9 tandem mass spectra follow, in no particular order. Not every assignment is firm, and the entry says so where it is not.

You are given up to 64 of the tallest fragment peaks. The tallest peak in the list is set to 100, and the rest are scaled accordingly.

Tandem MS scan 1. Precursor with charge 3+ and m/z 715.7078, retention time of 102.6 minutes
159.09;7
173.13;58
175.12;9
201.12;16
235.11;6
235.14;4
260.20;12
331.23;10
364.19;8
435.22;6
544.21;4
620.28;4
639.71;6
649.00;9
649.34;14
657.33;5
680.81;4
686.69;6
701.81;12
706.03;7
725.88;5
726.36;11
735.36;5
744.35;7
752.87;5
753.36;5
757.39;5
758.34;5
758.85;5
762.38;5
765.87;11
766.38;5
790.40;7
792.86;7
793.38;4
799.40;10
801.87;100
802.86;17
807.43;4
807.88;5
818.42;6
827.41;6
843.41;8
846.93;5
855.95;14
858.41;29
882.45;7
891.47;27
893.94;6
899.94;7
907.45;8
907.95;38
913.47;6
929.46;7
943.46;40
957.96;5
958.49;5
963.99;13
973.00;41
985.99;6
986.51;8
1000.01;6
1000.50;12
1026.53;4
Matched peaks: [(260.20, "y2 +LK"), (331.23, "y3 +A"), (725.88, "y13^2"), (799.40, "y14^2 +F"), (855.95, "y15^2 +L"), (891.47, "y16^2 +A"), (973.00, "y17^2 +Y"), (649.00, "y17^3"), (201.12, "b2 +SL"), (364.19, "b3 +Y"), (435.22, "b4 +A"), (801.87, "b14^2"), (858.41, "b15^2 +I"), (907.95, "b16^2 +V"), (943.46, "b17^2 +A"), (1000.01, "b18^2 +L"), (790.40, "y14-H2O^2"), (963.99, "y17-H2O^2"), (792.86, "b14-H2O^2"), (173.13, "a2"), (235.11, "YA internal"), (649.34, "y17^3 13C"), (1000.50, "b18^2 13C")]
Top hit: SLYALFSQFGHVVDIVALK with a calcium ion in place of two protons (+37.947 Da) (unlocalised) (90%)
Neutral mass: 2144.102 Da

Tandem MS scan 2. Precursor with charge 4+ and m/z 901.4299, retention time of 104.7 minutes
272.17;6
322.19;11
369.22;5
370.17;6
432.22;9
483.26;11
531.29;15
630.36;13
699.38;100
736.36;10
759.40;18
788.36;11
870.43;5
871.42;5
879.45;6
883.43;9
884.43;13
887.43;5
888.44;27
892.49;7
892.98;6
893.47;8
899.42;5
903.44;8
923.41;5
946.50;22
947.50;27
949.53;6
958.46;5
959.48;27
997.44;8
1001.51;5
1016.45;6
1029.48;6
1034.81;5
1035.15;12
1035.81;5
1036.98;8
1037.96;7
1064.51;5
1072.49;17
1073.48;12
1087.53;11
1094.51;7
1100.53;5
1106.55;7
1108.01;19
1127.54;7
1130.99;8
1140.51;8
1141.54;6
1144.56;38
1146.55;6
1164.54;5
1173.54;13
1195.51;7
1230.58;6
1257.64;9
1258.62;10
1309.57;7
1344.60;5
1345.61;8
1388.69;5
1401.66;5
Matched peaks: [(432.22, "y3 +QER"), (531.29, "y4 +V"), (630.36, "y5 +V"), (759.40, "y6 +E"), (888.44, "y7 +E"), (959.48, "y8 +A"), (1087.53, "y9 +Q"), (1144.56, "y10 +G"), (1257.64, "y11 +L"), (1388.69, "y12 +M"), (1037.96, "y18^2"), (1130.99, "y20^2 +GE"), (1195.51, "y21^2 +E"), (1344.60, "y24^2 +ANL"), (870.43, "y7-H2O"), (871.42, "y7-NH3"), (1127.54, "y10-NH3"), (370.17, "b5-H2O"), (483.26, "b6-H2O")]
Top hit: ASGATILSTLANLEGEETFEAAMLGQAEEVVQER plus a calcium ion in place of two protons (+37.947 Da), site not determined (40%)
Neutral mass: 3601.690 Da

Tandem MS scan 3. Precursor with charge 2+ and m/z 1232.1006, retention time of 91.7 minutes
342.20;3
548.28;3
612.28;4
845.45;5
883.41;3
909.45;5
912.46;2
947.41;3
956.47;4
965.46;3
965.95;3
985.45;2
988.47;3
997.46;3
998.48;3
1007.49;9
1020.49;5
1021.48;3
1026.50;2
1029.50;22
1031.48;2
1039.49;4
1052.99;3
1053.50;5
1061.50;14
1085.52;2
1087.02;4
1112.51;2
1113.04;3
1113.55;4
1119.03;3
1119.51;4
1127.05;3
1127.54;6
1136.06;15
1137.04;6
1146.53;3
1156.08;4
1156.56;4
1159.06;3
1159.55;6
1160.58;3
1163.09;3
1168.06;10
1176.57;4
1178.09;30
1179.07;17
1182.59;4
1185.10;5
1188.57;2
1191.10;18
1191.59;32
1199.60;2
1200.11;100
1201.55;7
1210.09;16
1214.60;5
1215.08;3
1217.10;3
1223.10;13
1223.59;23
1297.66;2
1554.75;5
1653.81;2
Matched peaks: nothing assigned
Top hit: none found
Neutral mass: 2462.187 Da

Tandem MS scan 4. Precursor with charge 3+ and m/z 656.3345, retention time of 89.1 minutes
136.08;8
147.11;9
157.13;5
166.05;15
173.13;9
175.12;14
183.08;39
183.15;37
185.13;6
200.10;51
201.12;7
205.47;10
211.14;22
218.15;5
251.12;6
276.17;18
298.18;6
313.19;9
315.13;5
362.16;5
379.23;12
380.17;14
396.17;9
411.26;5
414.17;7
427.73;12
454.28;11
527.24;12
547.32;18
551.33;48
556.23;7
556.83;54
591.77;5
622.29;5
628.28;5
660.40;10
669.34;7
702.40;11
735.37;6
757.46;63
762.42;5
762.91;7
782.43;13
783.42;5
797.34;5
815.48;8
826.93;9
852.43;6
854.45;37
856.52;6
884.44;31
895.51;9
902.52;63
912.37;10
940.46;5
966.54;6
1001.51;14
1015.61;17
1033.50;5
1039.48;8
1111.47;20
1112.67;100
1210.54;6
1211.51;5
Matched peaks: [(175.12, "y1 +R"), (547.32, "y5"), (660.40, "y6 +L"), (757.46, "y7 +P"), (379.23, "y7^2"), (856.52, "y8 +V"), (762.42, "y14^2"), (826.93, "y15^2 +E"), (884.44, "y16^2 +D"), (200.10, "b2 +AQ"), (315.13, "b3 +D"), (1111.47, "b10"), (1210.54, "b11 +V"), (183.08, "b2-NH3"), (298.18, "PLS internal"), (313.19, "ALQ internal"), (762.91, "y14^2 13C")]
Top hit: AQDEAFALQDVPLSSVVR, carrying a sodium ion in place of a proton (+21.982 Da) at an undetermined site (40%)
Neutral mass: 1965.982 Da

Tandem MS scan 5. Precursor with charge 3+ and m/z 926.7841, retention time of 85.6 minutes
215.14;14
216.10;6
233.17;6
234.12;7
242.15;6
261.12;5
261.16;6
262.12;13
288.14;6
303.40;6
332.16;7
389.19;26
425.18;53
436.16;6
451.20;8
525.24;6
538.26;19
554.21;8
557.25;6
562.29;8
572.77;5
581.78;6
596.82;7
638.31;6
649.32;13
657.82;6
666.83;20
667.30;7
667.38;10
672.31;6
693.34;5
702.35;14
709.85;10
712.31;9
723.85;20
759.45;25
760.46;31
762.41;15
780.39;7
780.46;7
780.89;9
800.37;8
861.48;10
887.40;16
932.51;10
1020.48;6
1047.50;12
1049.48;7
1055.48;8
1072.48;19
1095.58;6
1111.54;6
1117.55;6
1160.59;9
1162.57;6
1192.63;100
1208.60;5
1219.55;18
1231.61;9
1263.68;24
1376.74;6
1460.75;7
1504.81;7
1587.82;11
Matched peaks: [(672.31, "y6"), (800.37, "y8 +GA"), (887.40, "y9 +S"), (1072.48, "y11 +GQ"), (1219.55, "y12 +F"), (666.83, "y13^2 +I"), (1111.54, "y20^2"), (1208.60, "y22^2 +GH"), (216.10, "b3 +SGA"), (557.25, "b6 +FGH"), (723.85, "b13^2"), (780.39, "b14^2 +I"), (657.82, "y13-H2O^2"), (780.89, "b14^2 13C")]
Top hit: SGAFGHLFRPDNFIFGQSGAGN[-17.0265]NWAK (20%); or SGAFGHLFRPDNFIFGQSGAGNN[-17.0265]WAK (20%)
Neutral mass: 2777.330 Da

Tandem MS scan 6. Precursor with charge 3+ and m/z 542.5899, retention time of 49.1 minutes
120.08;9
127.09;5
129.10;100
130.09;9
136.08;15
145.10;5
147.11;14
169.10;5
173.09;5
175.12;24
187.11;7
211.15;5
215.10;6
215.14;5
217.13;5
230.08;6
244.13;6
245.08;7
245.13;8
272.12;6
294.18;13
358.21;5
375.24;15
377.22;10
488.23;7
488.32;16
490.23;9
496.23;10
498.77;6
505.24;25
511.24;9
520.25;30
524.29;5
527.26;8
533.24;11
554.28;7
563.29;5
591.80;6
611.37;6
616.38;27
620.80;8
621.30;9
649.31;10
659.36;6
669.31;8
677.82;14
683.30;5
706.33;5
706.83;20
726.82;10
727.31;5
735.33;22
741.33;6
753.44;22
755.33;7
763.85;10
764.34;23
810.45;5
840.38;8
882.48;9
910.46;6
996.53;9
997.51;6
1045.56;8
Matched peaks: [(175.12, "y1 +R"), (375.24, "y3 +SL"), (488.32, "y4 +L"), (616.38, "y5 +Q"), (753.44, "y6 +H"), (377.22, "y6^2"), (882.48, "y7 +E"), (996.53, "y8 +N"), (498.77, "y8^2"), (563.29, "y9^2 +E"), (620.80, "y10^2 +D"), (677.82, "y11^2 +N"), (735.33, "y12^2 +D"), (272.12, "b2 +[+57.0215]-VD"), (358.21, "y3-NH3"), (554.28, "y9-H2O^2"), (669.31, "y11-NH3^2"), (726.82, "y12-NH3^2"), (129.10, "a1"), (244.13, "a2"), (230.08, "DN internal"), (245.08, "DE internal"), (621.30, "y10^2 13C")]
Top hit: [+57.0215]-VDNDENEHQLSLR (70%)
Neutral mass: 1624.748 Da

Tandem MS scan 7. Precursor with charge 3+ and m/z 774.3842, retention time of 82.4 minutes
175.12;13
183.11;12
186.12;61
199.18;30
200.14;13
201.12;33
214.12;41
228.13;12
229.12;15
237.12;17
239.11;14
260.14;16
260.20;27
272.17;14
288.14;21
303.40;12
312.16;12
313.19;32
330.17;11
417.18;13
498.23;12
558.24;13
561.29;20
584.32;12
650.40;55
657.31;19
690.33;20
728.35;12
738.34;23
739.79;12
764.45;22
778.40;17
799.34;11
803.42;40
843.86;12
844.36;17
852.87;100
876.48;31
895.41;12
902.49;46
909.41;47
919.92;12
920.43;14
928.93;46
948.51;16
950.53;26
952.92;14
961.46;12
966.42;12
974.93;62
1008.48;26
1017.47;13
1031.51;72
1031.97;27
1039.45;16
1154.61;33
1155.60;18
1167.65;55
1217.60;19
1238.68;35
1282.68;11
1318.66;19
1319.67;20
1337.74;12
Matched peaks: nothing assigned
Top hit: not identified
Neutral mass: 2320.131 Da

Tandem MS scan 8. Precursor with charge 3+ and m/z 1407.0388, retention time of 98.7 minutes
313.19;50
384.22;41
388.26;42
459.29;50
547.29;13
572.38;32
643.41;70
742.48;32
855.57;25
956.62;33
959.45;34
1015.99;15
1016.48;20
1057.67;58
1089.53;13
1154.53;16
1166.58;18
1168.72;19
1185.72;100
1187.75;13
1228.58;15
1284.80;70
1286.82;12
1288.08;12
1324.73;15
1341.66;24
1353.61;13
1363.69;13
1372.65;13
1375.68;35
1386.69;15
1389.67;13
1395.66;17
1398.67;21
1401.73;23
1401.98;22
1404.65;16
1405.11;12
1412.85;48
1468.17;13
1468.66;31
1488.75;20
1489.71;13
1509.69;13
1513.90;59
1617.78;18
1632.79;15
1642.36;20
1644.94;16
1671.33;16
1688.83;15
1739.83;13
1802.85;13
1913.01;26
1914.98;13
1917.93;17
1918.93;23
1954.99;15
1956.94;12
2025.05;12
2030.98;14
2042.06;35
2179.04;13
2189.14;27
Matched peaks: [(388.26, "y4"), (459.29, "y5 +A"), (572.38, "y6 +L"), (643.41, "y7 +A"), (742.48, "y8 +V"), (855.57, "y9 +L"), (956.62, "y10 +T"), (1057.67, "y11 +T"), (1185.72, "y12 +Q"), (1284.80, "y13 +V"), (1412.85, "y14 +Q"), (1513.90, "y15 +T"), (1644.94, "y16 +M"), (1913.01, "y19 +N[-17.0265]GN"), (2042.06, "y20 +E"), (2189.14, "y21 +F"), (313.19, "b3 +AIQ"), (384.22, "b4 +A"), (547.29, "b5 +Y"), (1228.58, "b11"), (1341.66, "b12 +I"), (1488.75, "b13 +F"), (1617.78, "b14 +E"), (1688.83, "b15 +A"), (1802.85, "b16 +N"), (959.45, "b17^2 +D"), (2030.98, "b18 +L"), (1015.99, "b18^2"), (1089.53, "b19^2 +F"), (1288.08, "b23^2"), (1353.61, "b24^2 +M"), (1468.17, "b26^2 +TQ"), (1168.72, "y12-NH3"), (2025.05, "y20-NH3"), (1468.66, "b26^2 13C")]
Top hit: AIQAYGM[+15.9949]KPHDIFEANDLFEN[-17.0265]GNMTQVQTTLVALAGLAK (35%); or AIQAYGM[+15.9949]KPHDIFEANDLFENGN[-17.0265]MTQVQTTLVALAGLAK (35%)
Neutral mass: 4218.095 Da

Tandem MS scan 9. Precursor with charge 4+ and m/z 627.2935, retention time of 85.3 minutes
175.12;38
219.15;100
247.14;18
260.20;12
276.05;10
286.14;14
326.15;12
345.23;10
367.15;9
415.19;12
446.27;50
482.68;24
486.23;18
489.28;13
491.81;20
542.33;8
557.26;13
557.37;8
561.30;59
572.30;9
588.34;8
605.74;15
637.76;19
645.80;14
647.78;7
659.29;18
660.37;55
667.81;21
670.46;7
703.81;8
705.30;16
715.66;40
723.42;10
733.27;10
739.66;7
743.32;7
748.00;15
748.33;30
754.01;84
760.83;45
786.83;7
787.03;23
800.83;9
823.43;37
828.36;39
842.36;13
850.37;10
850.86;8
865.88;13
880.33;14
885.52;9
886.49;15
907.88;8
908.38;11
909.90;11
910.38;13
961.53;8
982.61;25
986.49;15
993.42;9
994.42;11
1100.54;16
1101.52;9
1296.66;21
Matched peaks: [(175.12, "y1 +R"), (345.23, "y3 +AV"), (446.27, "y4 +T"), (561.30, "y5 +D"), (660.37, "y6 +V"), (823.43, "y7 +Y"), (986.49, "y8 +Y"), (1100.54, "y9 +N"), (1296.66, "y11 +PV"), (865.88, "y15^2"), (715.66, "y19^3"), (754.01, "y20^3 +D"), (787.03, "y21^3 +V"), (247.14, "b2 +FV"), (605.74, "b11^2"), (703.81, "b13^2 +PV"), (760.83, "b14^2 +N"), (842.36, "b15^2 +Y"), (219.15, "a2"), (286.14, "DGL internal")]
Top hit: FVDGLMIHSGDPVNYYVDTAVR plus a potassium ion in place of a proton (+37.956 Da), site not determined (90%)
Neutral mass: 2505.145 Da

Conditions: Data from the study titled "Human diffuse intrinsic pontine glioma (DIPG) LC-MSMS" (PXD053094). In terms of species, the sample is from Homo sapiens. Sample conditions: material: anti-Flag immunoprecipitate from whole-cell lysate; extract: Flag affinity pull-down, SDS-PAGE gel bands. The protease here was trypsin. How were the spectra acquired? On Q Exactive HF, using HCD.